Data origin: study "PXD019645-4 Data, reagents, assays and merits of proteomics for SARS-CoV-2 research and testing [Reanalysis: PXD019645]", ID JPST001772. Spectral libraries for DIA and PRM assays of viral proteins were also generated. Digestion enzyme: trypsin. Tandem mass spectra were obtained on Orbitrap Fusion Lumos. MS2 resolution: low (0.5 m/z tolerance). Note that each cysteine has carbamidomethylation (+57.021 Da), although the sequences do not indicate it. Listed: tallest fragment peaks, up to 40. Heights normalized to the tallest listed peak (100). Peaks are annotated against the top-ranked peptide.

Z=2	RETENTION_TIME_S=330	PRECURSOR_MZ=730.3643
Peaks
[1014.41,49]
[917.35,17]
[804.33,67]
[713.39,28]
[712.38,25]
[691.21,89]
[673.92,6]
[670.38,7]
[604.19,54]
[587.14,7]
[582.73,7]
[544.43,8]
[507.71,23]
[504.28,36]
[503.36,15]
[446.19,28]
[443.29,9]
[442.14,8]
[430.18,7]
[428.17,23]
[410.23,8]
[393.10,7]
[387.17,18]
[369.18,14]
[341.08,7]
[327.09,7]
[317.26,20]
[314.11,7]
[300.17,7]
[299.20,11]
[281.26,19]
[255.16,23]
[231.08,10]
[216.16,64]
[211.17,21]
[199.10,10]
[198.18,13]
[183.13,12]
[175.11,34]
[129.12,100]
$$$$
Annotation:
691.21  y6
804.33  y7
216.16  b2
604.19  y5
1014.41  y9
175.11  y1
446.19  b4
507.71  y9++
428.17  b4-H2O
317.26  b3
917.35  y8
198.18  b2-H2O
299.20  b3-H2O
587.14  y5-NH3
Leading candidate: SKTEPLISPGCDR [0.99]
PTMs: only the fixed ones
Formula: C60H102N18O22S
Calculated mass: 1458.7137 Da
Cleavages seen: 8 of 12
Residues the ladder does not order: S1-K2, P9-D12